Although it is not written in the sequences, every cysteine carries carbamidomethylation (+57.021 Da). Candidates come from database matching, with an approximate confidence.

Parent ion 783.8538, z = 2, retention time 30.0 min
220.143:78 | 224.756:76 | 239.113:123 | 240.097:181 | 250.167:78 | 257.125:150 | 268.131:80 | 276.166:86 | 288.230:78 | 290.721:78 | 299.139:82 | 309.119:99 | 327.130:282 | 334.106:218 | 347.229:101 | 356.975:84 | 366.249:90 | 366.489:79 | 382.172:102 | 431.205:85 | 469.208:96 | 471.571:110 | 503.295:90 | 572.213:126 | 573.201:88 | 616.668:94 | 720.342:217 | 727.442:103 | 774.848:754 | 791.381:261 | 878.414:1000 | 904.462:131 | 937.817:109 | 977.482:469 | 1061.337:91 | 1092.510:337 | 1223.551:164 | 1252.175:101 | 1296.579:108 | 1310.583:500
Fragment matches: 276.166 (y2), 503.295 (y4), 720.342 (y6), 791.381 (y7), 878.414 (y8), 977.482 (y9), 1092.510 (y10), 1223.551 (y11), 1310.583 (y12), 257.125 (b2), 239.113 (b2-H2O), 240.097 (b2-NH3), 327.130 (b3-NH3), 572.213 (b5-H2O), 573.201 (b5-NH3), 774.848 (precursor-H2O(2+)), 334.106 (int SMD)
Match: QQSMDVSAGCLNTR (prob. 99%)
Modified residues: only the fixed ones | Elemental formula: C60H103N21O24S2 | Calculated mass: 1565.6926 Da | Bonds covered: 9 of 13 | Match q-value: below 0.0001 | Protein's organism: Chaetomium thermophilum

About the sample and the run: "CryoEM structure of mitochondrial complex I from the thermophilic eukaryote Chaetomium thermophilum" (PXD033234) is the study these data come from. Sample from Thermochaetoides thermophila. Sample details: material: purified mitochondrial complex I. Digestion enzyme: trypsin. These are HCD spectra acquired on Orbitrap Fusion Lumos.